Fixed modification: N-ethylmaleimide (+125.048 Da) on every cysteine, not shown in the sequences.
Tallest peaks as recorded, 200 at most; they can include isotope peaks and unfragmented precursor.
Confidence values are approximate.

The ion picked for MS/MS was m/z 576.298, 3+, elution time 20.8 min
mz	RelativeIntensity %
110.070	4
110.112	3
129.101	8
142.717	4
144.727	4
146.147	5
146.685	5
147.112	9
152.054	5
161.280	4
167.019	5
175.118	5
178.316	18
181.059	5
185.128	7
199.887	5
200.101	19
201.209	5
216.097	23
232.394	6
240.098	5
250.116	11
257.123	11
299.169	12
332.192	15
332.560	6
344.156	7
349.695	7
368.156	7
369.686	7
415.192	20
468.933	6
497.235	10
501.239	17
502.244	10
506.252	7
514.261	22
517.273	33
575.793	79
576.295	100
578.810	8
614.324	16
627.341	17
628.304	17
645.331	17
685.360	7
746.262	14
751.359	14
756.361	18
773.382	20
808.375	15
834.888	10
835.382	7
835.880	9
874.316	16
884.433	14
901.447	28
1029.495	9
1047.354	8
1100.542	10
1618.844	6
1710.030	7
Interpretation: SQQAVLAQQQQGQGQK (very high, 99%)
Modified residues: none
Chemical formula: C70H119N25O26
Bonds covered: 12 of 15
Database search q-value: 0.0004
Stretches of unproven order: S1-Q2, G12-Q13, G14-Q15
Matched peaks: y(1) +K (147.112) | y(3) +GQ (332.192) | y(5) +GQ (517.273) | y(6) +Q (645.331) | y(7) +Q (773.382) | y(8) +Q (901.447) | y(9) +Q (1029.495) | y(10) +A (1100.542) | b(2) +SQ (216.097) | b(3) +Q (344.156) | b(4) +A (415.192) | b(5) +V (514.261) | b(6) +L (627.341) | y(1)-H2O (129.101) | y(6)-NH3 (628.304) | y(7)-NH3 (756.361) | b(5)-NH3 (497.235) | p+++ (576.295) | LA internal (185.128) | QA internal (200.101) | QQ internal (257.123) | QAV internal (299.169)

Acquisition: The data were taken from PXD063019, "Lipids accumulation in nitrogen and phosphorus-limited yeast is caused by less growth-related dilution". Species listed for the study: Yarrowia lipolytica and Rhodotorula toruloides. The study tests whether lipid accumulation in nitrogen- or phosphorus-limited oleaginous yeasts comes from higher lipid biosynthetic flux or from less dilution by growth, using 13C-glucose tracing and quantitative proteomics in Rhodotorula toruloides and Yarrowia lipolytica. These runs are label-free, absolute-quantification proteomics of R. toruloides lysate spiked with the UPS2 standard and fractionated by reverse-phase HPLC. The sample: strain: IFO0880; material: cells; method: label-free data-dependent acquisition, Orbitrap Fusion Lumos. Protein digestion was performed with trypsin. The data were collected using HCD fragmentation.